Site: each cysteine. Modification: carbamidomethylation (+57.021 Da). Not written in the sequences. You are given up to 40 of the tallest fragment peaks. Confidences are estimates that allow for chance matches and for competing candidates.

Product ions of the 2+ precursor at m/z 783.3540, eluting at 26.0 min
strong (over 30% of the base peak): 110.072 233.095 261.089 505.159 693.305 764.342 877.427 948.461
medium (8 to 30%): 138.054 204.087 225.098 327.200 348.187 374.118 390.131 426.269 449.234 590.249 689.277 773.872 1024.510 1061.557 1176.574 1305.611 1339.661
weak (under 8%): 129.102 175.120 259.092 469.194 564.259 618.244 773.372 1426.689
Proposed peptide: MEEDLALAEDTNSK
Assignment confidence: very strong, 99%
Other possibilities: nothing close
Modifications: none | Theoretical neutral mass: 1564.6927 Da | Intensity explained: 76% | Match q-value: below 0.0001 | Protein's organism: Nezara viridula | Neutral mass: 1564.693 Da
Assignments: {"348.187": "y3", "449.234": "y4", "564.259": "y5", "693.305": "y6", "764.342": "y7", "877.427": "y8", "948.461": "y9", "1061.557": "y10", "1176.574": "y11", "1305.611": "y12", "261.089": "b2", "390.131": "b3", "505.159": "b4", "618.244": "b5", "689.277": "b6", "129.102": "y1-H2O", "233.095": "a2", "590.249": "a5", "259.092": "EE internal", "374.118": "EED internal"}

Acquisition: The sample material stems from Nezara viridula. Recorded for this sample: material: salivary glands; sex and stage: mature female; extract: soluble protein extract, trypsin digest. Enzyme: trypsin. What were the spectra measured on? Q Exactive Plus.